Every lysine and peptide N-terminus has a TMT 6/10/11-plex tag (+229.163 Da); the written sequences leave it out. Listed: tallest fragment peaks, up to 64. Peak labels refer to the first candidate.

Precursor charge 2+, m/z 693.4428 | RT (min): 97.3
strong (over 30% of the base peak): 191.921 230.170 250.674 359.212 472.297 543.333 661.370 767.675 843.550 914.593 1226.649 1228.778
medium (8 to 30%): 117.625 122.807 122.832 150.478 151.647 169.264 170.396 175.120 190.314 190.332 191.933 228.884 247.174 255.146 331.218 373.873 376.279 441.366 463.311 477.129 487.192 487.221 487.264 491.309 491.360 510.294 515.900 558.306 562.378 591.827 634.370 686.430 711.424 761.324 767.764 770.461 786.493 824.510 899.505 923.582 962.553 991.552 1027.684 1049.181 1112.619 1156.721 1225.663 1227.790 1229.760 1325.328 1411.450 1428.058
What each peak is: y1 +K 376.279; y2 +S 463.311; y3 +V 562.378; y6 +PAL 843.550; y7 +A 914.593; y8 +I 1027.684; b1 +E 359.212; b2 +I 472.297; b3 +A 543.333; b5 +PA 711.424; b6 +L 824.510; b7 +V 923.582; a1 331.218; tag ion 230.170
Putative peptide: EIAPALVSK
Confidence: 99%
Mods: only the fixed ones
Theoretical neutral mass: 1384.8695 Da
Precursor error: +1.1 ppm
Explained intensity: 38%
Bonds covered: 7 of 8
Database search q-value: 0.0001
From protein: Large ribosomal subunit protein uL5 (rplE, A0A0E3CPH7)
Residues: 12-20
Species: Lacticaseibacillus rhamnosus
Order taken from the database: P4-A5

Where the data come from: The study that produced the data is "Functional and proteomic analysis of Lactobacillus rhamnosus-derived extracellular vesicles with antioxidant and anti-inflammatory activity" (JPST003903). Organism of origin: Lacticaseibacillus rhamnosus. Sample conditions: strain: BS-Pro-8 (KCTC 15876BP); material: bacterial vesicles (extracellular vesicles and cell-derived vesicles, pooled); method: TMT 6-plex, nano-LC C18, Orbitrap Exploris 480; tmt channels: extracellular vesicles and cell-derived vesicles. The protease used was trypsin. The peptide ions were fragmented by HCD.